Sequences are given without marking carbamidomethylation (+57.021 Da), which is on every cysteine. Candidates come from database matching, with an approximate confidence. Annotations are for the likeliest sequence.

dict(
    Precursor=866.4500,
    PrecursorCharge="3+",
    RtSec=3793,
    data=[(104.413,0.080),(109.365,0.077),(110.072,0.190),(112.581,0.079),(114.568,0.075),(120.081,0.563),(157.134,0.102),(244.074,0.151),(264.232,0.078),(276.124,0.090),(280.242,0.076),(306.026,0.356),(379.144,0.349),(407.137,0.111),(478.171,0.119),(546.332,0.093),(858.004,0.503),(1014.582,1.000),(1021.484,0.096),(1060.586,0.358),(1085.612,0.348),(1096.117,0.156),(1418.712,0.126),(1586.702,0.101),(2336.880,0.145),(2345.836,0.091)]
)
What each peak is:
y15++ 858.00
y19++ 1060.59
b2 244.07
b3 407.14
b4 478.17
a3 379.14
immonium H 110.07
immonium F 120.08
Rank 1: [+26.0157]-CGYAGSNFPEHIFPALVGRPIIR
Assignment confidence: 40%
Next best: another sequence or form (confidence 60%)
Neutral mass: 2596.328 Da

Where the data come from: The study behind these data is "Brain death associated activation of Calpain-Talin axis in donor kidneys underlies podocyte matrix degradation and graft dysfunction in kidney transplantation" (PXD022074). In terms of species, the sample is from Homo sapiens. The sample: run type: fraction series; material: kidney cortex biopsy, pooled; fraction: gel slice 15. The digest was prepared with trypsin. Analysis was carried out on Q Exactive HF.